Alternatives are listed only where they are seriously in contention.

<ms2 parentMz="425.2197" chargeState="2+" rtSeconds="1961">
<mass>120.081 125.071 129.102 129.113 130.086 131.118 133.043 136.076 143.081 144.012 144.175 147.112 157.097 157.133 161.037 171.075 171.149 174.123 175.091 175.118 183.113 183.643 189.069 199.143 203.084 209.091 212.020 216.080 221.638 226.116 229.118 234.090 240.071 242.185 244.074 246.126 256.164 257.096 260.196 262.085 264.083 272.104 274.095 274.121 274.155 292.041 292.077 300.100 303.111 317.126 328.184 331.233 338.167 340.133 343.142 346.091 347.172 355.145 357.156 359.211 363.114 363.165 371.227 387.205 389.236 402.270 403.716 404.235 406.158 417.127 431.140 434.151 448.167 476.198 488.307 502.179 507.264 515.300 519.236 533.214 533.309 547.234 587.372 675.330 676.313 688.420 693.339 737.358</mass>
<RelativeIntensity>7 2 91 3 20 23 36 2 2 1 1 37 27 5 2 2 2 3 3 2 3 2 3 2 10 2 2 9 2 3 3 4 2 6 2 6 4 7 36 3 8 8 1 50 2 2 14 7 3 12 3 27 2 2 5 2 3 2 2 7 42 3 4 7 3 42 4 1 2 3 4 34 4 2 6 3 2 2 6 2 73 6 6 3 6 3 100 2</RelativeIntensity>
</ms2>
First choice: (+43.01)-LC(+57.02)MAALK
Assignment confidence: moderate, 80%
Other contenders: something unlisted (very low, 20%)
Annotation: y6 = 693.339, a1 = 129.102, y5 = 533.309, internal MAA = 274.121, y4 = 402.270, internal C(+57.02)MA = 363.114, y1 = 147.112, y2 = 260.196, imm. C(cam) = 133.043, internal C(+57.02)MAA = 434.151, b1 = 157.097, y3 = 331.233, y1-NH3 = 130.086, internal C(+57.02)M = 292.077, b2 = 317.126, internal MA = 203.084, internal C(+57.02)M-CO = 264.083, internal MAAL = 387.205, y6-NH3 = 676.313, y2-H2O = 242.185, internal AAL = 256.164, b3 = 448.167, y6^2 = 347.172, internal MA-CO = 175.091, internal AA = 143.081

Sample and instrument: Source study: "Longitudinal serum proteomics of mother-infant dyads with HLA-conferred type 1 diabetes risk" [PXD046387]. Species sampled: Homo sapiens. Conditions of this sample: material: serum; clinical group: HLA-conferred type 1 diabetes risk; time: time of delivery. Proteolytic enzyme: trypsin. Note that the data were acquired on Q Exactive HF with HCD fragmentation.